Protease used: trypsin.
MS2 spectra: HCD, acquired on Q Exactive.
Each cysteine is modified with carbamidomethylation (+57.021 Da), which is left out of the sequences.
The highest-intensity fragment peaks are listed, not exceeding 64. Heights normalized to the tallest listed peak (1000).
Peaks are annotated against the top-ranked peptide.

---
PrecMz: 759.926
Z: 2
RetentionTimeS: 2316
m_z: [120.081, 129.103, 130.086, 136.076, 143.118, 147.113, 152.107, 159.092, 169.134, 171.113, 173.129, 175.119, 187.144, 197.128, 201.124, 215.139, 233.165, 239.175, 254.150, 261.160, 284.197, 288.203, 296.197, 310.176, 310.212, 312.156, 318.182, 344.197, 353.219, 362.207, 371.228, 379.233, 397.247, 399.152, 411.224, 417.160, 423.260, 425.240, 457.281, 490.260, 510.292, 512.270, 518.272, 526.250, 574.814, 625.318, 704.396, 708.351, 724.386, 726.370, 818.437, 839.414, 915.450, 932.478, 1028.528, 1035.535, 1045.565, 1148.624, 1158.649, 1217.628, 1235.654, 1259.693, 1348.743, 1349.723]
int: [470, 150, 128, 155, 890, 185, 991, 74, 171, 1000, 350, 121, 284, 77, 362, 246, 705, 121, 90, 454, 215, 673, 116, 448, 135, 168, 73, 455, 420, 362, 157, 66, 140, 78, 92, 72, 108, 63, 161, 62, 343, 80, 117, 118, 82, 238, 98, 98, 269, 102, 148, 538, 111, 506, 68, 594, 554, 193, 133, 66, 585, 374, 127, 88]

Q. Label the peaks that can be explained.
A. y1 = 147.113 | y2 = 310.176 | y3 = 423.260 | y4 = 510.292 | y5 = 625.318 | y6 = 724.386 | y7 = 839.414 | y8 = 1035.535 | y8++ = 518.272 | y9 = 1148.624 | y9++ = 574.814 | y10 = 1235.654 | y11 = 1348.743 | b2 = 171.113 | b3 = 284.197 | b4 = 371.228 | y1-H2O = 129.103 | y1-NH3 = 130.086 | b4-H2O = 353.219 | a2 = 143.118 | internal IS-CO = 173.129 | internal IS = 201.124 | internal LK[Crotonyl] = 310.212 | internal K[Crotonyl]D = 312.156 | internal SLK[Crotonyl]-H2O = 379.233 | internal SLK[Crotonyl] = 397.247 | internal K[Crotonyl]DV = 411.224 | internal DVDS = 417.160 | internal LK[Crotonyl]D = 425.240 | internal SLK[Crotonyl]D = 512.270 | internal K[Crotonyl]DVD = 526.250 | imm Y = 136.076

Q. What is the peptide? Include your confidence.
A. AVISLK[Crotonyl]DVDSIYK
How sure: 99%

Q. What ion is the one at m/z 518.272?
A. The peak at m/z 518.272 belongs to y8++, i.e. the last 8 residues (KDVDSIYK), charge 2+.